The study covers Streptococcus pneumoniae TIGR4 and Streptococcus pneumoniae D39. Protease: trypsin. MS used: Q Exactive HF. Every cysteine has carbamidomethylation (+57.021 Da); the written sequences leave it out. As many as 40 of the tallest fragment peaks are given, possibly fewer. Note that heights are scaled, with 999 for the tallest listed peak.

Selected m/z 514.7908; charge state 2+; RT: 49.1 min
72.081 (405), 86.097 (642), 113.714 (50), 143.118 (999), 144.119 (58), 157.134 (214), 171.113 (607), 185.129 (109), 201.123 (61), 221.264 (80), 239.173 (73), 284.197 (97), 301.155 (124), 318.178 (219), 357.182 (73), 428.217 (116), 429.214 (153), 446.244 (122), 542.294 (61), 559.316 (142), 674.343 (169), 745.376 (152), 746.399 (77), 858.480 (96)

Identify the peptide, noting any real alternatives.
AVLADIQNGK, 0.99

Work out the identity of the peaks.
y3+ (318.178), y4+ (446.244), y5+ (559.316), y6+ (674.343), y7+ (745.376), y8+ (858.480), b2+ (171.113), b3+ (284.197), y3-NH3+ (301.155), y4-NH3+ (429.214), y5-NH3+ (542.294), a2+ (143.118), internal LA-CO (157.134), internal LA (185.129), internal ADIQ (428.217), imm(V) (72.081), imm(L/I) (86.097)

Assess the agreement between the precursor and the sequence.
The m/z should be 514.7904 in theory, so the error is +0.8 ppm.

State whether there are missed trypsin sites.
It has none.

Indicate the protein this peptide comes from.
Ketol-acid reductoisomerase (NADP(+)) (ilvC, Q04M32, Streptococcus pneumoniae), residues 277 to 286.

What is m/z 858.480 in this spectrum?
At m/z 858.480: y8+, corresponding to the last 8 residues (LADIQNGK), charge 1+.